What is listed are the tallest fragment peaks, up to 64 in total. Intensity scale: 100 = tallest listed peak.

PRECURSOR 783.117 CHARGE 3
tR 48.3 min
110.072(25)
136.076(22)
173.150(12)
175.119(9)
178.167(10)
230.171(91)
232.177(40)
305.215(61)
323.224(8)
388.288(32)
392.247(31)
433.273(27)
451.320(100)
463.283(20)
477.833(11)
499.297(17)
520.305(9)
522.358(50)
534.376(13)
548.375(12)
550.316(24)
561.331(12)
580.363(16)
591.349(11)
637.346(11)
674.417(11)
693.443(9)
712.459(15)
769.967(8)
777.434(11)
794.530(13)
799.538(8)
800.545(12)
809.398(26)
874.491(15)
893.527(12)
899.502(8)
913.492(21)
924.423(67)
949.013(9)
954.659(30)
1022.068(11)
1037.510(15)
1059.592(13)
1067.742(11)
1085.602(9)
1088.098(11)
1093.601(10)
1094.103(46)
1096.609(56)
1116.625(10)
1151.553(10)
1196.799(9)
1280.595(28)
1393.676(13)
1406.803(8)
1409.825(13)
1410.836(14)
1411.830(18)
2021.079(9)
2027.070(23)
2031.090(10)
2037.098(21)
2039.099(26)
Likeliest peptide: (tmtpro)-SASSGDDLNEIK(tmtpro)AK(tmtpro)
Confidence in the match: firm
Lower-ranked matches: n/a
Modifications: a TMTpro tag on the N-terminus, a TMTpro tag on K12 and a TMTpro tag on K14
Monoisotopic mass: 2346.3212 Da
Share of listed intensity explained: 44%
Backbone bonds with an ion: 12 of 13
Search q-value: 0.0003
Precursor neutral mass: 2346.329 Da
Residues the ladder does not order: G5-D6
Peak identities:
| m/z | ion |
|---|---|
| 305.215 | cleaved tag |
| 392.247 | b1 |
| 451.320 | y1 |
| 463.283 | b2 |
| 477.833 | y3^2+ |
| 522.358 | y2 |
| 534.376 | y4^2+ |
| 550.316 | b3 |
| 637.346 | b4 |
| 712.459 | y7^2+ |
| 769.967 | y8^2+ |
| 777.434 | precursor-17^3+ |
| 809.398 | b6 |
| 913.492 | b12^2+ |
| 924.423 | b7 |
| 949.013 | b13^2+ |
| 954.659 | y3 |
| 1037.510 | b8 |
| 1067.742 | y4 |
| 1151.553 | b9 |
| 1280.595 | b10 |
| 1393.676 | b11 |

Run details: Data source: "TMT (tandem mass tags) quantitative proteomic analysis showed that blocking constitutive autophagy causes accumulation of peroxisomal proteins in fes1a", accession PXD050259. The sample derives from Arabidopsis thaliana. Sample details: material: seedlings; medium: MS solid medium. Protease used: trypsin. Peptides were fragmented with HCD and the spectra were recorded on Q Exactive HF.